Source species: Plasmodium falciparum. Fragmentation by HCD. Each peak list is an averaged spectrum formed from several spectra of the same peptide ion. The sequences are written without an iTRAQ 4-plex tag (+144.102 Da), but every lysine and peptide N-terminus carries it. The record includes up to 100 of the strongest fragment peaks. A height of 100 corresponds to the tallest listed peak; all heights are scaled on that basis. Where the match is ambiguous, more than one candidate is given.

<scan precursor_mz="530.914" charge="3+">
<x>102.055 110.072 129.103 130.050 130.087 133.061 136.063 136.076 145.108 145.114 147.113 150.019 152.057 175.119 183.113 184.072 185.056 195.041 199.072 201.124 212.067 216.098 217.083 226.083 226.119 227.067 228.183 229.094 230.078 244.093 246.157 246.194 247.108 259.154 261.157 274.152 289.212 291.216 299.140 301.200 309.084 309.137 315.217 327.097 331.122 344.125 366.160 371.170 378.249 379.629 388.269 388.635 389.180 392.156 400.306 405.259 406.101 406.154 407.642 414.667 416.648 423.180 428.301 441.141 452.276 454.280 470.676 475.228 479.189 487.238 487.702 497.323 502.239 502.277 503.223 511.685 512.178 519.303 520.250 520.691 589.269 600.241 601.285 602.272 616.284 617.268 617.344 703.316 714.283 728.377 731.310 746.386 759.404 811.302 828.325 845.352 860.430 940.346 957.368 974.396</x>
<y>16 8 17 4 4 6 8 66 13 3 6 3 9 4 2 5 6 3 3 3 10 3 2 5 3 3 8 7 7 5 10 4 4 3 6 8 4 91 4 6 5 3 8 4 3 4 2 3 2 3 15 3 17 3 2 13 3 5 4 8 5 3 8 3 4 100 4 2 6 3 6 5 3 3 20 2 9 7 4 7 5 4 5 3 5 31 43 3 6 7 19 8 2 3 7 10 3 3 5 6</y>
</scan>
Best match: EDNNNNEYYK
Reliability: almost certain, 99%
Formula: C62[13C]6H99N17[15N]2O25; Monoisotopic mass: 1589.7201 Da; Explained intensity: 61%; Stretches of unproven order: none
Annotation: {"E immonium": 102.055, "Y immonium": 136.076, "cleaved tag": 145.108, "internal NE-CO": 216.098, "internal NE-H2O": 226.083, "internal NN": 229.094, "internal DN": 230.078, "internal NE": 244.093, "a_1": 246.157, "b_1": 274.152, "y_1": 291.216, "internal DNN": 344.125, "b_2-H2O": 371.170, "b_2": 389.180, "y_2": 454.280, "a_3": 475.228, "b_3": 503.223, "a_4": 589.269, "b_4-NH3": 600.241, "b_4": 617.268, "y_3": 617.344, "a_5": 703.316, "b_5-NH3": 714.283, "y_4-H2O": 728.377, "b_5": 731.310, "y_4": 746.386, "b_6-NH3": 828.325, "b_6": 845.352, "y_5": 860.430, "b_7-NH3": 957.368, "b_7": 974.396}